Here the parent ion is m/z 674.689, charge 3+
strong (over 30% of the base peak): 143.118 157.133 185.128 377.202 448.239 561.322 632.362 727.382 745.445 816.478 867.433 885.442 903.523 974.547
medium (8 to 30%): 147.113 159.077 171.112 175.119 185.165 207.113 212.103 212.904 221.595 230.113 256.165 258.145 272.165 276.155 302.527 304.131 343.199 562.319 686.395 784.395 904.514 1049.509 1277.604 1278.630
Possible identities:
1) VAIRDGN[Deamidated]GTYASALAIATEK - 95%
Modified residues: deamidation on N7
Intensity explained: 84%
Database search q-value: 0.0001
Order not fixed by the main ion series: V1-A2, I3-N7
Peak assignments: 885.442 b9+; 632.362 y6+; 903.523 y9+; 561.322 y5+; 448.239 y4+; 745.445 y7+; 727.382 b7+; 143.118 a2+; 974.547 y10+; 377.202 y3+; 816.478 y8+; 867.433 b9-H2O+; 157.133 int(AI-CO); 185.128 int(AI); 171.112 b2+; 147.113 y1+; 1277.604 b13+; 212.103 int(ASA-H2O); 159.077 int(GT); 276.155 y2+; 258.145 y2-H2O+; 230.113 int(ASA); 784.395 b8+; 256.165 int(ALA); 343.199 int(ASAL)

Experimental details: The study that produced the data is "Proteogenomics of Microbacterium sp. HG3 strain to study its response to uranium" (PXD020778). Species of origin: Microbacterium sp. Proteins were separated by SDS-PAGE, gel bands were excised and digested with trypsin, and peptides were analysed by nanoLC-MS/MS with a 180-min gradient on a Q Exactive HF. Recorded for this sample: strain: HG3. Protein cleavage by trypsin. MS/MS acquired on Q Exactive HF.